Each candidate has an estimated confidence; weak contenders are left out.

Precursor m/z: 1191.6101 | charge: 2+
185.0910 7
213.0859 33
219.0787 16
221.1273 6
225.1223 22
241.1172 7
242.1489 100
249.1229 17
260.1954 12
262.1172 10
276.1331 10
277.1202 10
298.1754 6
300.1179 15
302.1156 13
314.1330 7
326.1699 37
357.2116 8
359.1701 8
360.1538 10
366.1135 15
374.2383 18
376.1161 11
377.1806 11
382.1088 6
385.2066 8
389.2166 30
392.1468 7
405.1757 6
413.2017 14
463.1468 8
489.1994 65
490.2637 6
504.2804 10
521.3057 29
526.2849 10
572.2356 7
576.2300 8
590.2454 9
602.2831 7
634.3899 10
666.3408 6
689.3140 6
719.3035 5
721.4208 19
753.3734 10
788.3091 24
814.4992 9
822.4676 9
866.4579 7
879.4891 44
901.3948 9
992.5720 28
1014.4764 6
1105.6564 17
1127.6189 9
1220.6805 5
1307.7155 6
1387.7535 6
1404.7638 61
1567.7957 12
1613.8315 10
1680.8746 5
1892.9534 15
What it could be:
  IQFTPDLM[Dioxidation]PSDILGTSIFNLK - 90%
Mods: dioxidation on M8 | Elemental formula: C108H172N24O34S | Calculated mass: 2381.2188 Da | Share of listed intensity explained: 76% | Bond coverage: 17 of 20 | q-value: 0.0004 | From protein: ATPase associated with various cellular activities, AAA_3 (Fjoh_2229, A5FHS1) | Location: 90-110 | Species: Flavobacterium johnsoniae | Order taken from the database: I1-Q2, P5-D6, L20-K21
Peaks accounted for:
185.0910	int PS
213.0859	int PD
221.1273	int FT-CO
225.1223	b2-NH3
242.1489	b2
249.1229	int FT
260.1954	y2
262.1172	int FN
276.1331	int QF
277.1202	int LM[Dioxidation]
300.1179	int PSD
314.1330	int TPD
326.1699	int PDL
357.2116	y3-NH3
359.1701	int QFT-H2O
374.2383	y3
377.1806	int QFT
389.2166	b3
392.1468	int DLM[Dioxidation]
413.2017	int PSDI
463.1468	int M[Dioxidation]PSD
489.1994	int PDLM[Dioxidation]
490.2637	b4
504.2804	y4-NH3
521.3057	y4
526.2849	int PSDIL
634.3899	y5
721.4208	y6
822.4676	y7
879.4891	y8
992.5720	y9
1105.6564	y10
1220.6805	y11
1307.7155	y12
1404.7638	y13
1567.7957	y14
1680.8746	y15
1892.9534	y17

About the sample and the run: Source species: Flavobacterium johnsoniae UW101. Experimental condition: strain: UW101; material: soluble fraction; extract: SDS-PAGE gel bands, trypsin digest. The protease used was trypsin. The mass spectrometer used for acquisition was Orbitrap Fusion Lumos.